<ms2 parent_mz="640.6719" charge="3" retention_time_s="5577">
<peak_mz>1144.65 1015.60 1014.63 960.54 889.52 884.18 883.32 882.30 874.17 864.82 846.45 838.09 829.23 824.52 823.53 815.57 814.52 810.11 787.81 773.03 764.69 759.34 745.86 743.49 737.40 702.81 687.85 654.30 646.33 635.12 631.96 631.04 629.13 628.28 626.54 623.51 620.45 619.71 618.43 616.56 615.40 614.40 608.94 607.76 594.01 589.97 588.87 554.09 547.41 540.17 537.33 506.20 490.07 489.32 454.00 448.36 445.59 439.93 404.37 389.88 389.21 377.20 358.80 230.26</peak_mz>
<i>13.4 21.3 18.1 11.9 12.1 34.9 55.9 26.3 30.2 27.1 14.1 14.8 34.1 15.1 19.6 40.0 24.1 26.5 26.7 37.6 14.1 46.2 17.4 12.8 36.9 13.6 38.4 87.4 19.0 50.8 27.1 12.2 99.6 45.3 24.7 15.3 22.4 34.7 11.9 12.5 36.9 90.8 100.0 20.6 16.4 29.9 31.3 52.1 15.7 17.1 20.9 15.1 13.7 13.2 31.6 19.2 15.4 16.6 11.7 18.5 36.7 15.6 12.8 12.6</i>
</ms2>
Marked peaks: 404.37: y4+; 614.40: y6+ +PL; 743.49: y7+ +E; 814.52: y8+ +A; 1014.63: y10+ +AE; 764.69: y14++; 506.20: b2+ +(+229.16)-YL; 389.21: b4++ +RD; 454.00: b5++ +E; 554.09: b7++ +AE; 654.30: b9++ +AE; 702.81: b10++ +P; 787.81: b12++ +LG; 838.09: b13++ +T; 889.52: b5-NH3+; 960.54: b6-NH3+; 759.34: b11++ or b4-H2O+; 615.40: y6+ isotope
Suggested sequence: (+229.16)-YLRDEAEAEPLGTAR
Reliability: very strong, 99%
Lower-ranked matches: none close
Modified residues: a TMT 6/10/11-plex tag on the N-terminus
Precursor mass error: -0.7 ppm
Share of listed intensity explained: 31%
From protein: Polyprenol dehydrogenase (Dhrsx, Q8VBZ0)
Species: Mus musculus
Observed mass: 1918.994 Da
Order taken from the database: R3-D4, A6-E7, A14-R15

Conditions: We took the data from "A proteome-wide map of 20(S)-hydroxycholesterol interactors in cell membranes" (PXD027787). The sample was obtained from Mus musculus. Experimental condition: strain: NIH3T3; material: cell lysate; extract: biotinylated 20(S)-hydroxycholesterol probe pulldown; method: TMT10plex labelling, real-time search. Enzymatic digestion was performed using trypsin. Tandem mass spectra were obtained by CID. Fragment tolerance: 0.5 m/z.